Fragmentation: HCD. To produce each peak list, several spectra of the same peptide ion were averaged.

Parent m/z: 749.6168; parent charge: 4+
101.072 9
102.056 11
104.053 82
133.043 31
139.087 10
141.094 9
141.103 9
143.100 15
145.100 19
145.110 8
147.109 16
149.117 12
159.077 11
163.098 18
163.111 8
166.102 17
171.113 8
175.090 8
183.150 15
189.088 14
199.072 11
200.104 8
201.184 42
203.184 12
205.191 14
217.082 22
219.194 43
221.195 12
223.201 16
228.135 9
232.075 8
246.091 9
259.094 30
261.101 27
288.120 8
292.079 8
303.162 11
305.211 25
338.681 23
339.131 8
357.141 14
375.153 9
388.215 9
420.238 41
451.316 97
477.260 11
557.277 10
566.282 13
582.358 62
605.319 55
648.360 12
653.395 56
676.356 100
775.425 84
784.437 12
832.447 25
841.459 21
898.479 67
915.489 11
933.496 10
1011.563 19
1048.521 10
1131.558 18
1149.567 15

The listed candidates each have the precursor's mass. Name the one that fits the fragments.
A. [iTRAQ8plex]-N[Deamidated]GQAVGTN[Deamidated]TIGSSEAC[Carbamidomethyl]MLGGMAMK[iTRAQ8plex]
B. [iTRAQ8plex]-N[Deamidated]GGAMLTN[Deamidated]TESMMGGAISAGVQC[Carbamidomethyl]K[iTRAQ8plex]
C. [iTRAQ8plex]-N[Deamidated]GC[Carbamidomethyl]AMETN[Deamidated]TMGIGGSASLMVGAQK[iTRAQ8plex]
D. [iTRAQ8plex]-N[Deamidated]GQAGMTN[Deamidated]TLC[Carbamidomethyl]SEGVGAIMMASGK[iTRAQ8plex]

[iTRAQ8plex]-N[Deamidated]GQAVGTN[Deamidated]TIGSSEAC[Carbamidomethyl]MLGGMAMK[iTRAQ8plex], option A.

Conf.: very strong, 99%
Peaks accounted for:
101.07: immonium Q
102.06: immonium E
104.05: immonium M
133.04: immonium C(cam)
159.08: int GT
171.11: int AV
189.09: int TN[Deamidated]-CO
199.07: int TN[Deamidated]-H2O
200.10: int QA
217.08: int TN[Deamidated]
228.14: int AVG
232.08: int AC[Carbamidomethyl]
246.09: int GGM
288.12: int SEA
292.08: int C[Carbamidomethyl]M
305.21: tag ion
375.15: int GTN[Deamidated]T
420.24: b(1)
451.32: y(1)
477.26: b(2)
582.36: y(2)
605.32: b(3)
648.36: a(4)
653.40: y(3)
676.36: b(4)
775.43: b(5)
784.44: y(4)
832.45: b(6)
841.46: y(5)
898.48: y(6)
915.49: b(7)-H2O
933.50: b(7)
1011.56: y(7)
1048.52: b(8)
1131.56: b(9)-H2O
1149.57: b(9)